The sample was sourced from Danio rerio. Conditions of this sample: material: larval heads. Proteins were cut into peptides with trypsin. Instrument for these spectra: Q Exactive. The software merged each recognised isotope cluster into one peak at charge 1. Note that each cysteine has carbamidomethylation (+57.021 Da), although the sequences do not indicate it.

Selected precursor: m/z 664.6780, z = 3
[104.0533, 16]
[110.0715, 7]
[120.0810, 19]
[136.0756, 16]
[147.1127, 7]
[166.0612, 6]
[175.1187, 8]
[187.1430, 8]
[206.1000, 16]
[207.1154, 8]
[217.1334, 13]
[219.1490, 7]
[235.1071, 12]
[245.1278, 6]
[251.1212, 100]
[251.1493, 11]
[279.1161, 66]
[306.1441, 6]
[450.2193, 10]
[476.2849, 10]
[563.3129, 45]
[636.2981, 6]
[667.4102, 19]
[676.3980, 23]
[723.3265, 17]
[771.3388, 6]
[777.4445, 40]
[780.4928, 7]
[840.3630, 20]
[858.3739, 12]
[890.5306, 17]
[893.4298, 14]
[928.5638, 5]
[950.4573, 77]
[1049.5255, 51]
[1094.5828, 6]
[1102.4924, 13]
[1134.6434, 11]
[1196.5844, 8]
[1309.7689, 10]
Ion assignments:
mz,ion
175.1187,y1
476.2849,y4
563.3129,y5
676.3980,y6
777.4445,y7
890.5306,y8
1134.6434,y10
251.1493,b2
771.3388,b6
858.3739,b7
1102.4924,b9
840.3630,b7-H2O
110.0715,H immonium
120.0810,F immonium
136.0756,Y immonium
Interpretation: IHYENNSPFLTISSITR
P(correct): 0.99
Modifications: none
Formula: C89H138N24O28
Theoretical neutral mass: 1991.0112 Da
Precursor error: +0.5 ppm
Share of listed intensity explained: 34%
Taxon: Danio rerio
Order not fixed by the main ion series: I1-H2, Y3-N6, P8-F9, S14-T16